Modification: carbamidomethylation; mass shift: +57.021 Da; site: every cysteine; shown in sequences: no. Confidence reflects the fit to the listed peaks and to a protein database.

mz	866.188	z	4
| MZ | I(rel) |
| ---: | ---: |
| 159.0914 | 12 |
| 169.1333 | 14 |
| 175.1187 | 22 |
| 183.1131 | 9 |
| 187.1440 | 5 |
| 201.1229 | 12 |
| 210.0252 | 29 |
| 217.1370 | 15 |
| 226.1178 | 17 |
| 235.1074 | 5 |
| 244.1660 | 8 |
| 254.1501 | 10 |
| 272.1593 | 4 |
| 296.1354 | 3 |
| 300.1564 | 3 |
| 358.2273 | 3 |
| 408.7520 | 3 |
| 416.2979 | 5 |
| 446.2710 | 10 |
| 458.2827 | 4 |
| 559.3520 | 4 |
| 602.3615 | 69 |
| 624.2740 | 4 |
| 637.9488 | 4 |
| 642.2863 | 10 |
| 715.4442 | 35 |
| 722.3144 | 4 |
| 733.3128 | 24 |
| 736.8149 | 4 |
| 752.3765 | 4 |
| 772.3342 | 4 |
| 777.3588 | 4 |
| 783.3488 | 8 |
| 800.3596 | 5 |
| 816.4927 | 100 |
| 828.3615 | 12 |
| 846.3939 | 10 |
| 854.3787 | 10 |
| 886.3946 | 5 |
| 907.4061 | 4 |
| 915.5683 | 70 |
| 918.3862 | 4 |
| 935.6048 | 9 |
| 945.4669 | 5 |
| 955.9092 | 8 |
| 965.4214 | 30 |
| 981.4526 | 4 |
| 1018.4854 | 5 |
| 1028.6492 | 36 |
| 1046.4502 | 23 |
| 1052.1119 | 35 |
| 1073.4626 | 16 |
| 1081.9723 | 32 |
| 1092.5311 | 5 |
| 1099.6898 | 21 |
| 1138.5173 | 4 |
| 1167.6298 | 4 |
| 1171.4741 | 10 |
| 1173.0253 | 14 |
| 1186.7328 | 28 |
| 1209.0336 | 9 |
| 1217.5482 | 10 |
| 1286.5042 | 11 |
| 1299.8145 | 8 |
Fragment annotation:
m/z 175.12: y1
m/z 416.30: y3
m/z 602.36: y5
m/z 715.44: y6
m/z 358.23: y6^2
m/z 816.49: y7
m/z 408.75: y7^2
m/z 915.57: y8
m/z 458.28: y8^2
m/z 1028.65: y9
m/z 1099.69: y10
m/z 1186.73: y11
m/z 1299.81: y12
m/z 642.29: b7
m/z 828.36: b8
m/z 1171.47: b12
m/z 1286.50: b13
m/z 1046.45: b21^2
m/z 1081.97: b22^2
m/z 1138.52: b23^2
m/z 1217.55: b25^2
m/z 624.27: b7-H2O
m/z 955.91: b20-H2O^2
m/z 1073.46: b22-NH3^2
m/z 1173.03: b24-H2O^2
m/z 1209.03: b25-NH3^2
m/z 183.11: internal LS-H2O
m/z 201.12: internal LS
m/z 235.11: internal YA
m/z 254.15: internal ALS-H2O
m/z 272.16: internal ALS
m/z 296.14: internal GTH
m/z 300.16: internal VEA
m/z 159.09: immonium W
Proposed sequence: TSTGGTHWGGNDDKGVEATGYALSALVTLGELKR
Posterior probability: 90%
Modified residues: none
Elemental formula: C149H237N43O52
Monoisotopic mass: 3460.7223 Da
Share of listed intensity explained: 68%
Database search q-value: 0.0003
Protein match: Complement C3 (LOC106569365, A0A1S3LZ12)
Residues: 1197-1230
Order not shown by the fragments: T1-H7, G9-D12, K14-Y21, G30-E31, L32-K33

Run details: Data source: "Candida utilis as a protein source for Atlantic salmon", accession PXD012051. The biological material was derived from Salmo salar. Sample conditions: material: blood plasma. Digestion protease: trypsin. The instrument in this experiment was Q Exactive.